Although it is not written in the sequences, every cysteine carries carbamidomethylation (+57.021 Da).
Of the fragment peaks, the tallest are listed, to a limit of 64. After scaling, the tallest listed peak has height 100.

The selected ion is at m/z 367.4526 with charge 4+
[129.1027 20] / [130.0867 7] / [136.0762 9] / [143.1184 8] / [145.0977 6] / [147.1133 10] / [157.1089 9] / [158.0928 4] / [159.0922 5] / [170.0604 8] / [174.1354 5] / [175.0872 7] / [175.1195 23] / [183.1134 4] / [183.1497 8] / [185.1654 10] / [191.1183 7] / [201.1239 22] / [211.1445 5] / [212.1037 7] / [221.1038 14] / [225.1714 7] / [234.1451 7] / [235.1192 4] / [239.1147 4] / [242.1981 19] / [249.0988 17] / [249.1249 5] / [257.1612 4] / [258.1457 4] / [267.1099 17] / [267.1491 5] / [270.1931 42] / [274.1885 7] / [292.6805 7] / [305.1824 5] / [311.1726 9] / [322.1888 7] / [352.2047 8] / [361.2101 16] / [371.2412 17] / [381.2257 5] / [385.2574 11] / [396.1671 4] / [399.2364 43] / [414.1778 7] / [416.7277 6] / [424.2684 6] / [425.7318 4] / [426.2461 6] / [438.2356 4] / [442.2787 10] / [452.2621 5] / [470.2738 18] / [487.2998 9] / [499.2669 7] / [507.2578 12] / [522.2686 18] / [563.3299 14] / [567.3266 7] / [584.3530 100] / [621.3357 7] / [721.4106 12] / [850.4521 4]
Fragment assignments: 157.1089 y1-H2O, 158.0928 y1-NH3, 175.1195 y1, 191.1183 b3-H2O^2, 212.1037 internal PN, 235.1192 internal HP, 239.1147 internal EH-CO, 242.1981 a2, 249.0988 internal EH-H2O, 257.1612 y2-NH3, 267.1099 internal EH, 270.1931 b2, 274.1885 y2, 292.6805 y5^2, 311.1726 internal PNV, 361.2101 y6^2, 371.2412 a3, 381.2257 b3-H2O, 396.1671 internal FEH-H2O, 399.2364 b3, 414.1778 internal FEH, 416.7277 y7-H2O^2, 425.7318 y7^2, 442.2787 a4, 452.2621 b4-H2O, 470.2738 b4, 487.2998 y4, 499.2669 y8^2, 567.3266 y5-NH3, 584.3530 y5, 721.4106 y6, 850.4521 y7
Match: RLEAFEHPNVVR [0.99]
Modified residues: none | Chemical formula: C65H103N21O18 | Theoretical neutral mass: 1465.7790 Da | Precursor mass error: +1.6 ppm | Protein match: Cyclin-dependent kinase 4 (CDK4, P11802) | Residues: 62-73

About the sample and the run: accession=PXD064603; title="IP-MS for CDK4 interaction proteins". This sample is of Homo sapiens origin. Recorded for this sample: strain: HEK-293T; material: cells; genotype: Flag-CDK4 overexpression; treatment: anti-Flag immunoprecipitation; time: 48 h after transfection; extract: Flag M2-agarose pull-down, SDS-PAGE. Proteins were subjected to digestion with trypsin. MS2 spectra: HCD, acquired on Orbitrap Fusion Lumos.